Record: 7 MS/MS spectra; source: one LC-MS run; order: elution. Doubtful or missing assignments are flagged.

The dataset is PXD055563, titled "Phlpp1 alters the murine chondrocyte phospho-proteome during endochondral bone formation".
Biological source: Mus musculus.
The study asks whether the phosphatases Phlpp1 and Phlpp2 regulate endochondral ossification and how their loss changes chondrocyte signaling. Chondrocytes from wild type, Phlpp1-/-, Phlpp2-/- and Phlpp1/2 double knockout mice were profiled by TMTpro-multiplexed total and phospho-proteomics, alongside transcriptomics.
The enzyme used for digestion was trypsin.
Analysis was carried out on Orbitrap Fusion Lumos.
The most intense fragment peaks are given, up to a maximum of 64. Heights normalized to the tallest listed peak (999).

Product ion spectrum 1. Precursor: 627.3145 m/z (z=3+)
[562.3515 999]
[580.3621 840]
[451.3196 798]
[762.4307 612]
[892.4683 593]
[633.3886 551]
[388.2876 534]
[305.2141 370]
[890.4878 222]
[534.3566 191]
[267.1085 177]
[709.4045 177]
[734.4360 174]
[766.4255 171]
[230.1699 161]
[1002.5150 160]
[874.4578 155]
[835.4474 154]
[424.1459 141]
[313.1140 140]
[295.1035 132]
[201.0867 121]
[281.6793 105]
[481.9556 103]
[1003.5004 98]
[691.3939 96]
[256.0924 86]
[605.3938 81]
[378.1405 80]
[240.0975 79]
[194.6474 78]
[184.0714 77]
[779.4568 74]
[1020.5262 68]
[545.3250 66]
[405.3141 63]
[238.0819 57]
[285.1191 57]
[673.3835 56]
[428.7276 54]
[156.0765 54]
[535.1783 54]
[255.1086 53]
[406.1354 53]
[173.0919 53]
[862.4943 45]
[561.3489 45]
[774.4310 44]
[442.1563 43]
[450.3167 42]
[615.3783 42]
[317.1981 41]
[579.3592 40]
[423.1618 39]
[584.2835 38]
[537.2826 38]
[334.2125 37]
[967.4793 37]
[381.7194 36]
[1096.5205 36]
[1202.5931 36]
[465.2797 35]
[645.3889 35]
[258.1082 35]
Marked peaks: whole tag 305.2141, y(1) 451.3196, a(3) 534.3566, b(3) 562.3515, a(4) 605.3938, b(4)-H2O 615.3783, b(4) 633.3886, b(6) 835.4474
Candidate: (+304.21)-GLSADSPASDGS(+79.97)K(+304.21), 45%; (+304.21)-GLSADSPAS(+79.97)DGSK(+304.21), 40%

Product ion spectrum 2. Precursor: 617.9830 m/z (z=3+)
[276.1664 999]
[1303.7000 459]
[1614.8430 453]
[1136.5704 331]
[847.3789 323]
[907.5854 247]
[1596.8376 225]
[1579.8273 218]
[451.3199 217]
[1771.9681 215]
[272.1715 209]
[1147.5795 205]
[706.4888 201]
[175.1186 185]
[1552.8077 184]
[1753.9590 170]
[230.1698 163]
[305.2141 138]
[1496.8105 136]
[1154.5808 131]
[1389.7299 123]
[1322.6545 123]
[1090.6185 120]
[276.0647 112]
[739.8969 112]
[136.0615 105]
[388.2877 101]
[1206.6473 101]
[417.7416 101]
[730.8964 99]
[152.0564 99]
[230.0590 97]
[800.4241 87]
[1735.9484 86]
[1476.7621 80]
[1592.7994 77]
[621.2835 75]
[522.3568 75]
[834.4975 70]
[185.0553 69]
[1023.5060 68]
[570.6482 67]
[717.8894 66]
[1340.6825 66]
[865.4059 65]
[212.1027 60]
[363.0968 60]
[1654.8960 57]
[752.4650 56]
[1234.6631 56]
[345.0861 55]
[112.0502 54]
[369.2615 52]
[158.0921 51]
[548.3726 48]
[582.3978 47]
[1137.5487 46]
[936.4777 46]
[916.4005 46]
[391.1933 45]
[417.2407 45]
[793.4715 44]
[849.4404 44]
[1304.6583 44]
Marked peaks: y(1)-NH3 158.0921, y(1) 175.1186, y(2) 276.1664, whole tag 305.2141, b(1)(2+) 369.2615, y(3) 391.1933, y(5) 621.2835, b(8)-H3PO4(2+) 739.8969, y(7) 847.3789, b(3)-H3PO4 907.5854, y(8)-H3PO4 916.4005
Candidate: (+304.21)-K(+304.21)TS(+79.97)PETEDTR, 98%
Modifications: a TMTpro tag on the N-terminus, a TMTpro tag on K1 and phosphorylation on S3; Calculated monoisotopic mass: 1850.9272 Da; Error: -0.0 ppm; Bond coverage: 6 of 9; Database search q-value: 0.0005

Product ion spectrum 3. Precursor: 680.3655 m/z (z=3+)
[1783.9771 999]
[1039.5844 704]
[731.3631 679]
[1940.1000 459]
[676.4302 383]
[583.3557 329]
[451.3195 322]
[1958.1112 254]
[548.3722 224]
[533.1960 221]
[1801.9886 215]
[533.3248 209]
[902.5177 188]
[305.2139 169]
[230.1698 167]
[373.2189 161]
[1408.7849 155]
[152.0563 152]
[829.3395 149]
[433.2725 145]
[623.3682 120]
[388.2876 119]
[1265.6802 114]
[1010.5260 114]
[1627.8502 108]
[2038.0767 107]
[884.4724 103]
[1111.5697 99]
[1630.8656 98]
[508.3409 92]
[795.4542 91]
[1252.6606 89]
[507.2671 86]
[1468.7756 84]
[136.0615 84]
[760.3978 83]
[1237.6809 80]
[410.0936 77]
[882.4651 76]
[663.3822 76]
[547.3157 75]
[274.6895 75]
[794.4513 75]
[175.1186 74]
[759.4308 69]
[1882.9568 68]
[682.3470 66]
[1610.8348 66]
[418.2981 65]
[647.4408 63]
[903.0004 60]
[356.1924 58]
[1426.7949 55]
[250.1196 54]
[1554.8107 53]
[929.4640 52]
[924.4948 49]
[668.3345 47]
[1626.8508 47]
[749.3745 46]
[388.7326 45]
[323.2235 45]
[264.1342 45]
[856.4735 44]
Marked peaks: whole tag 305.2139, b(4)(2+) 388.7326, b(1) 418.2981, y(1) 451.3195, b(2) 533.3248, y(3) 676.4302, b(4)-NH3 759.4308, y(5) 902.5177, b(7)-H3PO4 1039.5844, b(9)-H3PO4 1265.6802, y(10)-H3PO4 1408.7849
Candidate: (+304.21)-IDSRPPS(+79.97)PEPQK(+304.21), 95%
Modifications: a TMTpro tag on the N-terminus, phosphorylation on S7 and a TMTpro tag on K12; Calculated monoisotopic mass: 2038.0746 Da; Error: +0.1 ppm; Bond coverage: 6 of 11; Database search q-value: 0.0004

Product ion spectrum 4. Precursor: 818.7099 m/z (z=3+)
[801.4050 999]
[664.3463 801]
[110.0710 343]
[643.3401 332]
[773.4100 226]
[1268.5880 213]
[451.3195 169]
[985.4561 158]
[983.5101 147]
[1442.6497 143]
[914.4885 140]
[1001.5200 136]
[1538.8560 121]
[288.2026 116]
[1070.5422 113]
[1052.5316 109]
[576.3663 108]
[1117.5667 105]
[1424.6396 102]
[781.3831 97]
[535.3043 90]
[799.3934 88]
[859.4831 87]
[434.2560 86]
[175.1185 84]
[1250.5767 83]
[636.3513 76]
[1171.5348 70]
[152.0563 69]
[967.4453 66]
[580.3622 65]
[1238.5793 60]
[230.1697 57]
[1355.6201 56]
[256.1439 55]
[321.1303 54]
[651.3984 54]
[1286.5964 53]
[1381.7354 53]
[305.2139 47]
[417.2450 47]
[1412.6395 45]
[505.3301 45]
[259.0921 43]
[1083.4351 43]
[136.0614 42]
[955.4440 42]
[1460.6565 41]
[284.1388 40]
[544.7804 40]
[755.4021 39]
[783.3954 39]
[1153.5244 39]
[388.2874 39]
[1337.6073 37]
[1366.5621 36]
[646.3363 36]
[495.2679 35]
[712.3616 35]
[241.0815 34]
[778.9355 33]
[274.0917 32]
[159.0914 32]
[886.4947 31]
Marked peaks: imm(H) 110.0710, imm(W) 159.0914, y(1) 175.1185, int(EE-H2O) 241.0815, int(PW-CO) 256.1439, int(EE) 259.0921, int(PW) 284.1388, y(2) 288.2026, whole tag 305.2139, y(3) 417.2450, b(1) 434.2560, b(2) 535.3043, b(7)(2+) 544.7804, a(3) 636.3513, y(5) 643.3401, b(3)-H2O 646.3363, b(3) 664.3463, y(6)-H3PO4 712.3616, a(4) 773.4100, b(4)-H2O 783.3954, y(7)-H3PO4 799.3934, b(4) 801.4050, a(5) 886.4947, b(5) 914.4885, b(6)-H2O 983.5101, y(9)-H3PO4 985.4561, b(6) 1001.5200, b(7)-H2O 1070.5422, y(9) 1083.4351, y(10)-H3PO4 1171.5348, y(11)-H3PO4 1268.5880, y(12)-H3PO4 1355.6201, y(11) 1366.5621, y(13)-H3PO4 1442.6497
Candidate: (+304.21)-ETEHISSPWGESS(+79.97)PEELR, 90%; (+304.21)-ETEHISSPWGES(+79.97)SPEELR, 10%
Modifications: a TMTpro tag on the N-terminus and phosphorylation on S13; Calculated monoisotopic mass: 2453.1073 Da; Error: +0.3 ppm; Bond coverage: 12 of 17

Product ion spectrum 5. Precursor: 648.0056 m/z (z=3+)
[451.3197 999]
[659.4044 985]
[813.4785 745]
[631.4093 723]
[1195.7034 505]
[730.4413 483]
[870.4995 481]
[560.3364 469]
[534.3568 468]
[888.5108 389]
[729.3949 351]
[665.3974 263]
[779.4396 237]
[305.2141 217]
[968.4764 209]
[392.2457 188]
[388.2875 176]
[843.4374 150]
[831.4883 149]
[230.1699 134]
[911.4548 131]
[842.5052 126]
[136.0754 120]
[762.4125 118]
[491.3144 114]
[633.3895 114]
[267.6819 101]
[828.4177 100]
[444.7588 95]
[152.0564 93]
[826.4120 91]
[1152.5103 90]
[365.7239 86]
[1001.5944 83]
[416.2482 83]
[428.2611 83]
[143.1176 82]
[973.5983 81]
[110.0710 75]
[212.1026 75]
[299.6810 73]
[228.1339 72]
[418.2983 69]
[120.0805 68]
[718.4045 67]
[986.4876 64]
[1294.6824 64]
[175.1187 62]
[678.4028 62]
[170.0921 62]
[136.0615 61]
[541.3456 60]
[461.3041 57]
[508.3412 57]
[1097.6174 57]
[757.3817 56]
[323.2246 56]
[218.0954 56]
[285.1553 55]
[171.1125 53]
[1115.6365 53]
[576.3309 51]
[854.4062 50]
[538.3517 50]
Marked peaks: int(VA-CO) 143.1176, int(VA) 171.1125, int(LN) 228.1339, y(2)-CH4SO(2+) 267.6819, int(GLN) 285.1553, y(2)(2+) 299.6810, whole tag 305.2141, b(1) 392.2457, y(1) 451.3197, b(2) 491.3144, y(2)-CH4SO 534.3568, b(3)-H3PO4 560.3364, b(4)-H3PO4 659.4044, y(3)-CH4SO 665.3974, y(3) 729.3949, b(5)-H3PO4 730.4413, b(4) 757.3817, y(4)-CH4SO 779.4396, y(4)-NH3 826.4120, b(5) 828.4177, b(6)-H3PO4 831.4883, y(4) 843.4374, b(7)-H3PO4 888.5108, b(6)-H2O 911.4548, b(7)-H2O 968.4764, b(7) 986.4876, b(8)-H3PO4 1001.5944, b(9)-H3PO4 1115.6365
Candidate: (+304.21)-SVS(+79.97)VATGLNMM(+15.99)K(+304.21), 85%; (+304.21)-SVS(+79.97)VATGLNM(+15.99)MK(+304.21), 10%
Modifications: a TMTpro tag on the N-terminus, phosphorylation on S3, oxidation on M11 and a TMTpro tag on K12; Calculated monoisotopic mass: 1940.9962 Da; Error: -0.6 ppm; Bond coverage: 9 of 11; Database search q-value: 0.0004

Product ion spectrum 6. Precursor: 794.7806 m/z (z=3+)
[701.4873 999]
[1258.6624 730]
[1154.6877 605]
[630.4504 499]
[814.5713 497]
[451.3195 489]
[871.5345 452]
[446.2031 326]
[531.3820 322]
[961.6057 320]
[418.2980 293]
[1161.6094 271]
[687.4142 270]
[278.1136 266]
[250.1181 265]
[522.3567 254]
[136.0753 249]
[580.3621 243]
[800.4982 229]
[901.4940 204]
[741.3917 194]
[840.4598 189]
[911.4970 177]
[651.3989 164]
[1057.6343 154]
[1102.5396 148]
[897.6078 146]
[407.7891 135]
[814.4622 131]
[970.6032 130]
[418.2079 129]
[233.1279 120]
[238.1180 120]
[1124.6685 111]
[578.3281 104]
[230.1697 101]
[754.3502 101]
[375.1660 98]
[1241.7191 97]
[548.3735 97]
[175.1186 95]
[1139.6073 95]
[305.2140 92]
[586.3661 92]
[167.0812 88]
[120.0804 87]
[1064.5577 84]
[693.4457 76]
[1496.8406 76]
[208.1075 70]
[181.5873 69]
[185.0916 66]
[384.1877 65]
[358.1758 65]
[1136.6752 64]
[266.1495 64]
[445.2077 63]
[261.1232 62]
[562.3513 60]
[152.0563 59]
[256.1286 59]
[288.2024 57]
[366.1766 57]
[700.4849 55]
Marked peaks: imm(Y) 136.0753, int(YP-CO) 233.1279, int(YP) 261.1232, whole tag 305.2140, int(YPP) 358.1758, b(1) 418.2980, int(PPYS) 445.2077, y(1) 451.3195, y(2) 522.3567, b(2) 531.3820, b(3) 630.4504, y(3) 651.3989, b(4) 701.4873, y(4) 814.4622, b(5) 814.5713, b(6)-CH4SO 897.6078, y(5) 901.4940, b(6) 961.6057, y(6) 1064.5577, b(7) 1124.6685, y(7) 1161.6094, y(8) 1258.6624
Candidate: (+304.21)-LIVALM(+15.99)YPPYSYEAK(+304.21), 99%
Modifications: a TMTpro tag on the N-terminus, oxidation on M6 and a TMTpro tag on K15; Calculated monoisotopic mass: 2381.3202 Da; Error: -0.1 ppm; Bond coverage: 14 of 14; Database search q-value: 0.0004

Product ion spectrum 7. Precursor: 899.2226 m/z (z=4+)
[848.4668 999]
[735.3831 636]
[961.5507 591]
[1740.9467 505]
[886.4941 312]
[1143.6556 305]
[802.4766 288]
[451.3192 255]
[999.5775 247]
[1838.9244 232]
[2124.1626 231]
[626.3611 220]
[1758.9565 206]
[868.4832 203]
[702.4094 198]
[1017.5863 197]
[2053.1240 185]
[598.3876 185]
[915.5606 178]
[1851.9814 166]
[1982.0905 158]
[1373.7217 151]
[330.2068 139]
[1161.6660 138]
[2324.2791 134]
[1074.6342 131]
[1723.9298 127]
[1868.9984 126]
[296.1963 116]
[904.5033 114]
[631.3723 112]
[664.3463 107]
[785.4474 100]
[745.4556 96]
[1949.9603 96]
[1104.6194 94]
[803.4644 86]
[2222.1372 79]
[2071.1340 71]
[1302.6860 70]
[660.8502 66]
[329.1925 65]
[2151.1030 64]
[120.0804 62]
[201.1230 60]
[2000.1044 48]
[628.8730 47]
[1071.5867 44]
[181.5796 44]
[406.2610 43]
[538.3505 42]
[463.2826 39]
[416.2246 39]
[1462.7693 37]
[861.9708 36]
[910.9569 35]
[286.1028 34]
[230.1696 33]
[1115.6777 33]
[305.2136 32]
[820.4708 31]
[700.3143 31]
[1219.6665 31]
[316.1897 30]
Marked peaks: int(LS) 201.1230, whole tag 305.2136, y(3) 329.1925, b(1) 406.2610, y(4) 416.2246, y(6) 626.3611, b(3) 664.3463, b(4) 735.3831, a(5) 820.4708, b(5) 848.4668, b(6) 961.5507, y(22)-H3PO4(2+) 1071.5867, b(7) 1074.6342, b(8)-H3PO4 1143.6556, y(18)-H3PO4 1758.9565, y(18)-H2O 1838.9244, y(20)-H3PO4 2000.1044, y(21)-H3PO4 2071.1340, y(21)-H2O 2151.1030, y(22)-H2O 2222.1372
Candidate: (+304.21)-TEEAILIS(+79.97)LAALQPGLTQVGSRPAS(+79.97)PLSGPR, 60%; (+304.21)-TEEAILIS(+79.97)LAALQPGLTQVGS(+79.97)RPASPLSGPR, 10%; (+304.21)-TEEAILISLAALQPGLTQVGS(+79.97)RPAS(+79.97)PLSGPR, 5%; (+304.21)-TEEAILIS(+79.97)LAALQPGLT(+79.97)QVGSRPASPLSGPR, 5%